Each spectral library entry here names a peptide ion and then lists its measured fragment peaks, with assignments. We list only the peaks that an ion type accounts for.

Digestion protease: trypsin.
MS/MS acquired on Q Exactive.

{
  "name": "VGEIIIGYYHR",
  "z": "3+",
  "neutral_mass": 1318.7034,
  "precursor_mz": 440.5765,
  "msms": [[110.072, 23.8, "imm. H"], [129.102, 26.1, "a2"], [136.076, 25.0, "imm. Y"], [157.098, 17.3, "b2"], [158.093, 3.3, "y1-NH3"], [159.076, 6.9, "int(GE-CO)"], [171.113, 4.1, "int(IG)"], [175.119, 32.1, "y1"], [187.072, 24.8, "int(GE)"], [199.181, 22.4, "int(II-CO)"], [215.139, 14.3, "int(EI-CO)"], [227.175, 7.6, "int(II)"], [243.135, 8.4, "int(EI)"], [286.140, 13.7, "b3"], [295.151, 6.7, "y2-NH3"], [300.156, 31.4, "int(GEI)"], [301.129, 4.3, "int(YH)"], [312.178, 7.6, "y2"], [399.223, 5.4, "b4"], [413.239, 3.2, "int(GEII)"], [475.241, 9.5, "y3"], [638.302, 8.6, "y4"], [678.300, 5.9, "y5-NH3"], [695.326, 100.0, "y5"], [791.380, 3.3, "y6-NH3"], [808.409, 74.9, "y6"], [921.498, 20.8, "y7"]]
}
Probability correct: 0.99

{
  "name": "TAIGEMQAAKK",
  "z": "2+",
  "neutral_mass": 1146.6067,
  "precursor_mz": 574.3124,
  "msms": [[101.070, 16.1, "imm. Q"], [102.056, 2.7, "imm. E"], [104.054, 6.0, "imm. M"], [129.103, 42.4, "y1-H2O"], [130.087, 10.8, "y1-NH3"], [143.119, 6.3, "int(IG-CO)"], [145.098, 90.6, "a2"], [147.113, 16.4, "y1"], [157.134, 13.1, "int(AI-CO)"], [159.076, 1.6, "int(GE-CO)"], [171.113, 11.3, "int(IG)"], [173.093, 61.2, "b2"], [185.129, 3.0, "int(AI)"], [187.071, 8.0, "int(GE)"], [200.103, 3.8, "int(QA)"], [200.140, 7.9, "int(AK)"], [257.196, 2.6, "y2-H2O"], [260.106, 11.2, "int(MQ)"], [271.140, 3.8, "int(QAA)"], [271.176, 1.9, "int(AAK)"], [275.208, 12.2, "y2"], [286.176, 1.5, "b3"], [300.157, 6.2, "int(IGE)"], [318.113, 6.4, "int(GEM)"], [331.144, 7.2, "int(MQA)"], [346.245, 11.7, "y3"], [389.149, 3.5, "int(EMQ)"], [394.210, 1.7, "y7-H2O^2"], [402.180, 1.7, "int(MQAA)"], [417.283, 16.6, "y4"], [446.173, 2.0, "int(GEMQ)"], [528.316, 4.0, "y5-NH3"], [545.341, 5.1, "y5"], [676.385, 16.6, "y6"], [805.422, 8.7, "y7"], [844.439, 1.6, "y8-H2O"], [845.424, 2.5, "y8-NH3"], [862.445, 100.0, "y8"], [975.530, 30.7, "y9"]]
}
Probability correct: 0.99

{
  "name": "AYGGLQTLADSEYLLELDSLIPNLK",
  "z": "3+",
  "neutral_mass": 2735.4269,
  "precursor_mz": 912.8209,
  "msms": [[102.056, 4.0, "imm. E"], [129.103, 4.1, "y1-H2O"], [130.087, 2.7, "y1-NH3"], [136.076, 45.1, "imm. Y"], [147.113, 5.4, "y1"], [197.129, 3.7, "int(TL-H2O)"], [199.181, 3.2, "int(LL-CO)"], [200.140, 2.2, "int(NL-CO)"], [201.125, 1.9, "int(SL)"], [203.067, 2.3, "int(DS)"], [207.113, 4.0, "a2"], [212.104, 31.4, "int(PN)"], [215.140, 6.1, "int(TL)"], [225.124, 3.2, "int(LE-H2O)"], [227.176, 3.2, "int(LL)"], [228.135, 2.8, "int(NL)"], [235.109, 2.1, "b2"], [243.135, 9.8, "int(LE)"], [249.161, 2.0, "int(YL-CO)"], [260.198, 11.9, "y2"], [277.156, 1.9, "int(YL)"], [298.141, 6.6, "int(LDS-H2O)"], [299.172, 2.2, "int(GLQ)"], [316.151, 4.9, "int(LDS)"], [325.188, 18.5, "int(IPN)"], [343.198, 3.0, "int(LQT)"], [349.153, 2.0, "b4"], [357.215, 5.6, "y3-NH3"], [374.241, 7.2, "y3"], [429.235, 2.9, "int(LDSL)"], [434.241, 3.3, "a5"], [453.284, 2.5, "y4-H2O"], [454.268, 7.7, "y4-NH3"], [462.235, 3.0, "b5"], [471.294, 100.0, "y4"], [584.380, 12.7, "y5"], [590.298, 3.6, "b6"], [673.330, 2.1, "b7-H2O"], [691.344, 2.6, "b7"], [697.465, 2.3, "y6"], [784.495, 6.3, "y7"], [804.430, 4.6, "b8"], [875.461, 2.1, "b9"], [899.522, 8.8, "y8"], [990.486, 2.0, "b10"], [1012.607, 6.0, "y9"], [1077.517, 1.9, "b11"], [1141.649, 4.4, "y10"], [1188.555, 8.6, "b12-H2O"], [1206.571, 15.0, "b12"], [1369.631, 10.4, "b13"]]
}
Probability correct: 0.99

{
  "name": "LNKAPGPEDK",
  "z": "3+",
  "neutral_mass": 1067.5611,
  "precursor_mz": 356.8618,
  "msms": [[101.108, 3.5, "imm. K"], [129.103, 100.0, "y1-H2O"], [130.087, 21.6, "y1-NH3"], [147.113, 20.7, "y1"], [200.140, 9.3, "a2"], [226.119, 20.4, "int(APG)"], [228.135, 5.2, "b2"], [262.140, 21.9, "y2"], [284.125, 8.1, "int(GPE)"], [314.184, 6.5, "int(NKA)"], [339.203, 5.5, "b3-NH3"], [342.131, 13.2, "int(PED)"], [373.172, 10.5, "y3-H2O"], [381.177, 9.8, "int(PGPE)"], [391.182, 4.8, "y3"], [399.152, 3.8, "int(GPED)"], [409.252, 2.8, "b4-H2O"], [410.243, 2.9, "b4-NH3"], [421.226, 3.3, "y8^2"], [427.268, 5.1, "b4"], [488.235, 32.9, "y4"], [496.203, 22.2, "int(PGPED)"], [545.258, 24.3, "y5"], [642.313, 45.6, "y6"], [713.344, 8.7, "y7"]]
}
Probability correct: 0.99

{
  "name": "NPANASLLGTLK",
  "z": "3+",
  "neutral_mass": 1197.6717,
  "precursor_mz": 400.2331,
  "msms": [[129.103, 54.4, "y1-H2O"], [130.087, 26.9, "y1-NH3"], [147.113, 35.9, "y1"], [195.076, 3.2, "b2-NH3"], [201.124, 100.0, "y4-NH3^2"], [212.104, 9.9, "b2"], [254.150, 7.8, "int(ASL-H2O)"], [255.146, 3.7, "a3"], [260.198, 8.2, "y2"], [265.129, 2.8, "b3-H2O"], [266.115, 3.6, "b3-NH3"], [272.162, 6.2, "int(ASL)"], [283.141, 11.9, "b3"], [354.178, 2.3, "int(PANA)"], [380.157, 2.3, "b4-NH3"], [397.183, 5.6, "b4"], [418.268, 18.1, "y4"], [451.192, 4.3, "b5-NH3"], [468.222, 2.7, "b5"], [531.352, 11.6, "y5"], [537.245, 4.4, "b6-H2O"], [644.438, 3.5, "y6"]]
}
Probability correct: 0.99